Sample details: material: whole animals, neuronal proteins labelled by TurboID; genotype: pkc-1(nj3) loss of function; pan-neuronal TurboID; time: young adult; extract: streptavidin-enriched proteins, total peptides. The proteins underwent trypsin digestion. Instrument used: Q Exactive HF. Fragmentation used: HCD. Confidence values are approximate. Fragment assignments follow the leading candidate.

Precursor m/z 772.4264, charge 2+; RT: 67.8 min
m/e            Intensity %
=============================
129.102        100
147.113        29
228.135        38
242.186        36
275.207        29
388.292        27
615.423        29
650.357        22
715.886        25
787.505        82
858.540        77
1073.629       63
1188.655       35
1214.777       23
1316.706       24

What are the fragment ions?
147.113 (y1 +K) | 275.207 (y2 +K) | 388.292 (y3 +L) | 615.423 (y6 +GGI) | 787.505 (y8 +TA) | 858.540 (y9 +A) | 1073.629 (y11 +SQ) | 1188.655 (y12 +D) | 1316.706 (y13 +Q) | 715.886 (y14^2 +N) | 228.135 (b2 +LN) | 129.102 (y1-18) | 650.357 (y13-17^2) | 242.186 (int LK)

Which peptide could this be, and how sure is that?
LNQDSQATAGGILKK (99%)

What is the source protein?
Phosphate carrier protein, mitochondrial (F01G4.6, P40614), residues 269 to 283; number of other genes with the same peptide: 1.